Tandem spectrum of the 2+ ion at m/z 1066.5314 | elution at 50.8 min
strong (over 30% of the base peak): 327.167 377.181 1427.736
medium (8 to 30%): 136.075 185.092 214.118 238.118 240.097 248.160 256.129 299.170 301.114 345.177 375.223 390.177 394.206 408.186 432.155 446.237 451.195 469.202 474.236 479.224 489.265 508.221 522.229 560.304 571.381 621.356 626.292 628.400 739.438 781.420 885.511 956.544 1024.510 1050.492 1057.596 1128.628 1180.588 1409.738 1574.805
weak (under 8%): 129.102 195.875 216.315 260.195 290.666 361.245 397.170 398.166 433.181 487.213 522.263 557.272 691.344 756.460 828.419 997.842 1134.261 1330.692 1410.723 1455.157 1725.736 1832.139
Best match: (carb)-STPSAAFPSDATAEQGPILTK
Match confidence: near certain, 99%
Not ruled out: none
Elemental formula: C92H146N24O34; Calculated mass: 2131.0433 Da; Backbone bonds with an ion: 13 of 20; Protein: Interleukin enhancer-binding factor 3 (ILF3, Q12906); Location: 503-523; Protein's organism: Homo sapiens
Fragment ions: 129.102 y1-H2O; 238.118 int. PSA-H2O; 248.160 y2; 256.129 int. PSA; 327.167 int. PSAA; 361.245 y3; 377.181 int. SAAF; 398.166 b4-H2O; 469.202 b5-H2O; 474.236 int. PSAAF; 487.213 b5; 571.381 y5; 628.400 y6; 739.438 y7-NH3; 756.460 y7; 885.511 y8; 956.544 y9; 1057.596 y10; 1128.628 y11; 1330.692 y13; 1409.738 y14-H2O; 1410.723 y14-NH3; 1427.736 y14; 1574.805 y15

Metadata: organism=Homo sapiens. Recorded for this sample: clinical group: histologically normal; time: adult; material: monocytes; extract: basic reversed-phase peptide fractionation; method: basic reversed-phase fractionation, LTQ Orbitrap Elite; fraction: 04. The data were collected using HCD fragmentation.